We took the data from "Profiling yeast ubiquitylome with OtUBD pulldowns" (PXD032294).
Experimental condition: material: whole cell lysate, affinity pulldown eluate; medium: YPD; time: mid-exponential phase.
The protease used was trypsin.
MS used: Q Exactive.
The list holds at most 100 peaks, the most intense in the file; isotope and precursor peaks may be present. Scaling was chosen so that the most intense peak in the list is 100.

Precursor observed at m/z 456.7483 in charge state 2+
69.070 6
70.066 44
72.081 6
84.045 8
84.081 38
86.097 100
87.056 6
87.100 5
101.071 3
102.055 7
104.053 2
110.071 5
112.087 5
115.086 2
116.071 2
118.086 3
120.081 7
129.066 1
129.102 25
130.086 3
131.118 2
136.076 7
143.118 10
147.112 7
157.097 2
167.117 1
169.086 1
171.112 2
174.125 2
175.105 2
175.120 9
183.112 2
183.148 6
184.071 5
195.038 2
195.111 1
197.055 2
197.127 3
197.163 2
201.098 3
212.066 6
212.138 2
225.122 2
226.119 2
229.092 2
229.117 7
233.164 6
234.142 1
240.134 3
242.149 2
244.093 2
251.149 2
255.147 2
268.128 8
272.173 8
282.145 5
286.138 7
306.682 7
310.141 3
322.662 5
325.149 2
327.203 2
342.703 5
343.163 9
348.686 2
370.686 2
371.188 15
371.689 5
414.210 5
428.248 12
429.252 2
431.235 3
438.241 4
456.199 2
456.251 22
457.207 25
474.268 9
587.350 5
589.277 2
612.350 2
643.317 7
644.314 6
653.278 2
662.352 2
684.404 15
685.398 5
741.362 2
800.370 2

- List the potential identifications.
  NNPITTPR
Confidence: 95%

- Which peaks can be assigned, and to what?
  y1 = 175.120 | y2 = 272.173 | y4 = 474.268 | y5 = 587.350 | y6 = 684.404 | y6(2+) = 342.703 | b2 = 229.092 | y2-17 = 255.147 | b2-17 = 212.066 | a1 = 87.056 | a2 = 201.098 | immonium P = 70.066 | immonium L/I = 86.097 | immonium R-17 = 112.087 | immonium L/I iso1 = 87.100

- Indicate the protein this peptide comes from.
  Protein NUD1 (NUD1, P32336), residues 801 to 808.

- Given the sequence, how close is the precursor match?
  The calculated value is m/z 456.7485, and the resulting error is -0.5 ppm.